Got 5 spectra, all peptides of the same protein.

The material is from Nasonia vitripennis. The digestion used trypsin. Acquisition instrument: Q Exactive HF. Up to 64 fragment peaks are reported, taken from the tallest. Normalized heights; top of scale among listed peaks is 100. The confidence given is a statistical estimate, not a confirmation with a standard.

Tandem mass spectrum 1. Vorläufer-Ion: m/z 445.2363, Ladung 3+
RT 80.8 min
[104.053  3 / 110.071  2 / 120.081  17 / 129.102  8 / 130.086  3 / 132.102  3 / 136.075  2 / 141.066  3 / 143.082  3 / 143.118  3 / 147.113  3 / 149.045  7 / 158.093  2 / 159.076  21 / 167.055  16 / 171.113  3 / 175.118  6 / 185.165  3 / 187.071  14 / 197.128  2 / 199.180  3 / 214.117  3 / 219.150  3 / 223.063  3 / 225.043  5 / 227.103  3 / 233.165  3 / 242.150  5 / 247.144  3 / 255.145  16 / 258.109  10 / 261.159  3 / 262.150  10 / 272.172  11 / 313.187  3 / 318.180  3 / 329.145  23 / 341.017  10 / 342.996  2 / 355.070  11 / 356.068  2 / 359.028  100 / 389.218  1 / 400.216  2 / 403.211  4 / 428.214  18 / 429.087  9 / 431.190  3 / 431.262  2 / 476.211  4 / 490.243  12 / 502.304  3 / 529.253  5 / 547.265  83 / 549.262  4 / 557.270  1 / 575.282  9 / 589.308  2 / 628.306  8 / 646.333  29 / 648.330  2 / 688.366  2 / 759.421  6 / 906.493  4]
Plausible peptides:
* DAAAVFLVGSMPR	99%
Assigned peaks: y1 = 175.118; y2 = 272.172; y3 = 403.211; y4 = 490.243; y5 = 547.265; y6 = 646.333; y7 = 759.421; y8 = 906.493; b2 = 187.071; b3 = 258.109; b4 = 329.145; b5 = 428.214; b6 = 575.282; b7 = 688.366; y1-NH3 = 158.093; y2-NH3 = 255.145; y5-H2O = 529.253; b6-H2O = 557.270; a2 = 159.076; a5 = 400.216; internal-AA = 143.082; internal-AV-CO = 143.118; internal-AV = 171.113; internal-AAA = 214.117; internal-VF-CO = 219.150; internal-FL-CO = 233.165; internal-AAV = 242.150; internal-VF = 247.144; internal-FL = 261.159; internal-AAAV = 313.187; internal-AVF = 318.180; internal-AAVF = 389.218; internal-AVFL = 431.262; imm. M = 104.053; imm. F = 120.081

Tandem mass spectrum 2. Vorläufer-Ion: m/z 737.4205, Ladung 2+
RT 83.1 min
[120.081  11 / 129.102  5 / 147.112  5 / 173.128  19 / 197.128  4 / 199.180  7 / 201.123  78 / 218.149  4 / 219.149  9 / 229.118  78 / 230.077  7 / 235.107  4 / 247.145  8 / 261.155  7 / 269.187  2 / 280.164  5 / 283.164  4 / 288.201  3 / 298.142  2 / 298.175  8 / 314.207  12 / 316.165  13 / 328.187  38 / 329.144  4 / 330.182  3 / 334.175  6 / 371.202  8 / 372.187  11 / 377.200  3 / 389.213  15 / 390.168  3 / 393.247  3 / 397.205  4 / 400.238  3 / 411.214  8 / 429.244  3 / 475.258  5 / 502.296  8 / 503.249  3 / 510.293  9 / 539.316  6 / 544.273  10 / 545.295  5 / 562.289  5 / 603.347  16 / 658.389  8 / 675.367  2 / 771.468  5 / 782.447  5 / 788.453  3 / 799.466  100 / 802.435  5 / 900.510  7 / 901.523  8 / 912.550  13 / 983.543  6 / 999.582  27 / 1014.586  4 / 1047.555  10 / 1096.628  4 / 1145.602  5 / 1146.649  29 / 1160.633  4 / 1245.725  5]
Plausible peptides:
* DIVFSLPVTIQNK	99%
Assigned peaks: y1 = 147.112; y2 = 261.155; y3 = 389.213; y4 = 502.296; y5 = 603.347; y7 = 799.466; y7 2+ = 400.238; y8 = 912.550; y9 = 999.582; y10 = 1146.649; y11 = 1245.725; b2 = 229.118; b3 = 328.187; b4 = 475.258; b5 = 562.289; b6 = 675.367; y1-H2O = 129.102; y3-H2O = 371.202; y3-NH3 = 372.187; y7-NH3 = 782.447; b5-H2O = 544.273; a2 = 201.123; internal-PV = 197.128; internal-VF-CO = 219.149; internal-FS = 235.107; internal-VF = 247.145; internal-SLP-H2O = 280.164; internal-SLP = 298.175; internal-VFS-H2O = 316.165; internal-VFS = 334.175; internal-PVTIQ = 539.316; imm. F = 120.081
Apparently also in the isolation window: TVLIM(ox)ELINNVAK/2 at m/z 737.42, with y2 = 218.149; b3 = 314.207; y6 = 658.389; y7 = 771.468; y8 = 900.510; y9 = 1047.555; y10 = 1160.633

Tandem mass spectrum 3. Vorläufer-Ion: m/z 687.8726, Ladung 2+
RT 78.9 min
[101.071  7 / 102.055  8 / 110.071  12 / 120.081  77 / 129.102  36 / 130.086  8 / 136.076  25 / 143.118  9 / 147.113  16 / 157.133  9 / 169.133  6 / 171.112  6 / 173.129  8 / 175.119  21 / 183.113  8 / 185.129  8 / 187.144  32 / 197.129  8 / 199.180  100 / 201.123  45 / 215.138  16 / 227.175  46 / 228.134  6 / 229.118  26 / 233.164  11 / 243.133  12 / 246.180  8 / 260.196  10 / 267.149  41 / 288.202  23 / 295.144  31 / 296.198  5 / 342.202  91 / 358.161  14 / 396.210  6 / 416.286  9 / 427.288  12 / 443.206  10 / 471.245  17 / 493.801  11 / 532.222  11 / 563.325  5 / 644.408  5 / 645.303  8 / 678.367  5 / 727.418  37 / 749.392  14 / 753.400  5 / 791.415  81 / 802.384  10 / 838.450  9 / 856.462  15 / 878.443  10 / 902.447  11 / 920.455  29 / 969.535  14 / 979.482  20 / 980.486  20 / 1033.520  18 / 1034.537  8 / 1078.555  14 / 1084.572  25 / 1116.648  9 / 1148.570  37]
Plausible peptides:
* LLDIEPMM(ox)GVLK	90%
* LLDIEPM(ox)MGVLK	10%
Assigned peaks, taking the likeliest candidate: y1 = 147.113; y2 = 260.196; y4 = 416.286; y5 = 563.325; y7 = 791.415; y7 2+ = 396.210; y8 = 920.455; y10 = 1148.570; b2 = 227.175; b3 = 342.202; y1-H2O = 129.102; y1-NH3 = 130.086; y7-CH4SO = 727.418; y8-CH4SO = 856.462; y8-H2O = 902.447; y10-CH4SO = 1084.572; a2 = 199.180; internal-DIE = 358.161; internal-LDIE = 471.245; internal-PMM(ox)GV = 532.222; imm. E = 102.055

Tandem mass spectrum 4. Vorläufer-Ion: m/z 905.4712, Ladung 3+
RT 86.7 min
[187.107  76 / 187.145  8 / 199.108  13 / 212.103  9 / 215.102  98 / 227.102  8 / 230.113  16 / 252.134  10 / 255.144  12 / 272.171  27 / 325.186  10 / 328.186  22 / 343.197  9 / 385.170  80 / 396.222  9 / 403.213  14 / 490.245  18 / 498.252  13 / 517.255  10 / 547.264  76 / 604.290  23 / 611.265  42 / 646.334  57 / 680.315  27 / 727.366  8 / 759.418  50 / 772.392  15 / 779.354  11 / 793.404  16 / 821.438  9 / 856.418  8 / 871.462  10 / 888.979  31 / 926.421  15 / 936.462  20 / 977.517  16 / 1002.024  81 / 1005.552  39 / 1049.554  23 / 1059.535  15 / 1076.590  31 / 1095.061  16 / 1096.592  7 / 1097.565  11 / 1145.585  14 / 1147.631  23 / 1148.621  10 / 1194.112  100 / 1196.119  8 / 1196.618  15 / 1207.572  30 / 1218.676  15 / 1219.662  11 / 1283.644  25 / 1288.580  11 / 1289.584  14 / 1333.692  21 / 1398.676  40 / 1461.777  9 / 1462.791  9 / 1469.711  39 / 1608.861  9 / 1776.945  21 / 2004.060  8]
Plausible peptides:
* DVLPTADPEPAFKDAAAVFLVGSMPR	99%
Assigned peaks: y2 = 272.171; y3 = 403.213; y4 = 490.245; y5 = 547.264; y6 = 646.334; y7 = 759.418; y9 = 1005.552; y10 = 1076.590; y11 = 1147.631; y12 = 1218.676; y13 = 1333.692; y14 = 1461.777; y15 = 1608.861; y17 = 1776.945; y17 2+ = 888.979; y19 2+ = 1002.024; y20 2+ = 1059.535; y21 2+ = 1095.061; y22 2+ = 1145.585; y23 2+ = 1194.112; b2 = 215.102; b3 = 328.186; y2-NH3 = 255.144; a2 = 187.107; internal-PT = 199.108; internal-PE = 227.102; internal-PTAD = 385.170; internal-PTADPE = 611.265; y14 13C = 1462.791
Apparently also in the isolation window: DTLIHTYDNSGAFGELALLYNMPR/3 at m/z 904.44, with y4 = 517.255; y5 = 680.315; y6 = 793.404; y8 = 977.517; b12 = 1288.580

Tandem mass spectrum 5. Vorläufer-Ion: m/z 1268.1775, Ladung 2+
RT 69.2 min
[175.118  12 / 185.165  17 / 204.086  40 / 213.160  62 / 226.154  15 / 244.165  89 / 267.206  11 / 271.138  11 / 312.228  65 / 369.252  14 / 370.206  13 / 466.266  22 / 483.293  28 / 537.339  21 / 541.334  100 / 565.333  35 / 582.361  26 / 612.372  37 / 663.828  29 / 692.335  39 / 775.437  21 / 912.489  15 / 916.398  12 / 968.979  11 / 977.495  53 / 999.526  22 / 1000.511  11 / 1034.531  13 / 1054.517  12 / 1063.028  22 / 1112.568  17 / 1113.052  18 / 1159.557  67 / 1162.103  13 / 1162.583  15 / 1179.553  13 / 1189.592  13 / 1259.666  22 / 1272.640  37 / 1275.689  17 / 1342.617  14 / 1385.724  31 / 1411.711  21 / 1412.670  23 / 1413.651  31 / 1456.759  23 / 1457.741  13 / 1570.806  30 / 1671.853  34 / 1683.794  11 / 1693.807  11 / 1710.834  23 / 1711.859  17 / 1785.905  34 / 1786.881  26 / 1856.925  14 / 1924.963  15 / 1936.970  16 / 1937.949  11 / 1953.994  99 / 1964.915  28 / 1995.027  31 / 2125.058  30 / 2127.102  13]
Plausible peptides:
* VLVVGNPANTNALIC(cam)SHYAPSIPK	99%
Assigned peaks: y2 = 244.165; y5 = 541.334; y6 = 612.372; y7 = 775.437; y8 = 912.489; y9 = 999.526; y10 = 1159.557; y11 = 1272.640; y12 = 1385.724; y13 = 1456.759; y14 = 1570.806; y15 = 1671.853; y16 = 1785.905; y17 = 1856.925; y18 = 1953.994; y18 2+ = 977.495; y20 = 2125.058; y20 2+ = 1063.028; y21 2+ = 1112.568; y22 2+ = 1162.103; b2 = 213.160; b3 = 312.228; b6 = 582.361; b19 = 1995.027; y2-H2O = 226.154; y18-NH3 = 1936.970; y18-NH3 2+ = 968.979; y20-NH3 2+ = 1054.517; b6-NH3 = 565.333; a2 = 185.165; prec-NH3 2+ = 1259.666; internal-VGN = 271.138; internal-LVVG = 369.252; internal-VVGN = 370.206

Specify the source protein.
Malate dehydrogenase (100119291, A0A7M7G6L7).

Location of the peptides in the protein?
LLDIEPMMGVLK (40-51), DVLPTADPEPAFKDAAAVFLVGSMPR (67-92), DAAAVFLVGSMPR (80-92), VLVVGNPANTNALICSHYAPSIPK (126-149), DIVFSLPVTIQNK (282-294).

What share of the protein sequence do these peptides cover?
Coverage 23% (75/332 residues).